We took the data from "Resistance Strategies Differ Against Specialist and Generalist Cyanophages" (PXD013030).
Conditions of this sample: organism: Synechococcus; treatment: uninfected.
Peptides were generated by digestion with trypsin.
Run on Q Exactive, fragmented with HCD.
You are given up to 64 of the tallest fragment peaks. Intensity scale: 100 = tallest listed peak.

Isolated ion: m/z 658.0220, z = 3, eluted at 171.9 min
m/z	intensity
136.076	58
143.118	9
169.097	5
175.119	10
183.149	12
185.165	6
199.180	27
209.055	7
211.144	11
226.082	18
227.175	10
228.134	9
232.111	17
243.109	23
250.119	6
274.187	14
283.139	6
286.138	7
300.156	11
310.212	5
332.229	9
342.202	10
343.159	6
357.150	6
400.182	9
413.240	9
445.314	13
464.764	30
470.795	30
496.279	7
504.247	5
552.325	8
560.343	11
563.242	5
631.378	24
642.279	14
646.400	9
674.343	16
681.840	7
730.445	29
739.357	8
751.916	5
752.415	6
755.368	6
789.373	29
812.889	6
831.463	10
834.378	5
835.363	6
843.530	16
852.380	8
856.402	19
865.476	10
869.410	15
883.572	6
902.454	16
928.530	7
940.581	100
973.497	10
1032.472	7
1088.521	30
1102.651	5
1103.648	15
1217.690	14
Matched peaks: 332.229 y2 +K[Carbamidomethyl]K, 445.314 y3 +L, 560.343 y4 +D, 631.378 y5 +A, 730.445 y6 +V, 843.530 y7 +L, 940.581 y8 +P, 470.795 y8^2, 1103.648 y9 +Y, 552.325 y9^2, 1217.690 y10 +N, 751.916 y13^2 +GDI, 865.476 y16^2 +GGL, 243.109 b2 +NQ, 357.150 b4 +GG, 642.279 b7 +LGD, 755.368 b8 +I, 869.410 b9 +N, 1032.472 b10 +Y, 226.082 b2-17, 852.380 b9-17, 183.149 internal PL-28, 211.144 internal PL, 228.134 internal IN, 286.138 internal LGD, 300.156 internal ADL, 310.212 internal PLV, 343.159 internal DIN, 400.182 internal GDIN, 496.279 internal PLVAD, 136.076 Y immonium, 752.415 y13^2 iso1
What it could be:
- NQGGLGDINYPLVADLK[Carbamidomethyl]K: more likely than not
- NQGGLGDINYPLVADLKK[Carbamidomethyl]: less likely
The site of the modification is ambiguous.
Observed mass: 1971.044 Da